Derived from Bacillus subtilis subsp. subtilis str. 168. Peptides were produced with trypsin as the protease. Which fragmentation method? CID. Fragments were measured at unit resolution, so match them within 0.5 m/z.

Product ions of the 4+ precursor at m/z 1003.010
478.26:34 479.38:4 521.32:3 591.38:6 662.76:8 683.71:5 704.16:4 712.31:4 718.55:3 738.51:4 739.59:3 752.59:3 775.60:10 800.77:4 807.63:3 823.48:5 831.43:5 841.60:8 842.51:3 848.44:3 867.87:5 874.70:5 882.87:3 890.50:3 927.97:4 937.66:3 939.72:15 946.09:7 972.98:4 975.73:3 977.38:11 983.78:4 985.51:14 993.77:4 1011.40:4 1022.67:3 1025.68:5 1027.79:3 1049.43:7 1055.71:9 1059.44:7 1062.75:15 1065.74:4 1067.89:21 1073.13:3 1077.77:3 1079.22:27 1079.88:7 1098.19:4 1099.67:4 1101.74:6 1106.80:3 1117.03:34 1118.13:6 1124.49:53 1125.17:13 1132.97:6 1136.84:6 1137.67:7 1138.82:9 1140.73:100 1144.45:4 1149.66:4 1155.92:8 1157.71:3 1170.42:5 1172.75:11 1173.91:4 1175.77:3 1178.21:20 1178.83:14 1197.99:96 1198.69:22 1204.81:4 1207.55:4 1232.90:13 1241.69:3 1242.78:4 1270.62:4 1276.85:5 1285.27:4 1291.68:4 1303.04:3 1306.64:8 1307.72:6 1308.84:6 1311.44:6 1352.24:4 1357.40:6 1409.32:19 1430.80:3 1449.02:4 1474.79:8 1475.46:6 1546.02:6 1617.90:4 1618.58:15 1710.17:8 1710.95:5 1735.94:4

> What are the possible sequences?
(pyro)-QETIDHATYLTPNEHEASILFPELTISEALALYPAK
Estimated confidence: 99%

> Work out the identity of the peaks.
478.26 -> y4, 479.38 -> y4 isotope, 591.38 -> y5, 662.76 -> y6, 775.60 -> y7, 975.73 -> y9, 1062.75 -> y10, 1067.89 -> b19 2+, 1079.22 -> b29 3+, 1117.03 -> b30 3+, 1124.49 -> b20 2+, 1137.67 -> b10-H2O, 1138.82 -> y21 2+, 1175.77 -> y11, 1178.21 -> b32 3+, 1197.99 -> b21 2+, 1276.85 -> y12, 1617.90 -> b29 2+, 1710.17 -> b31 2+

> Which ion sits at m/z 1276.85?
m/z 1276.85 is labelled y12, which refers to the last 12 residues (TISEALALYPAK), charge 1+.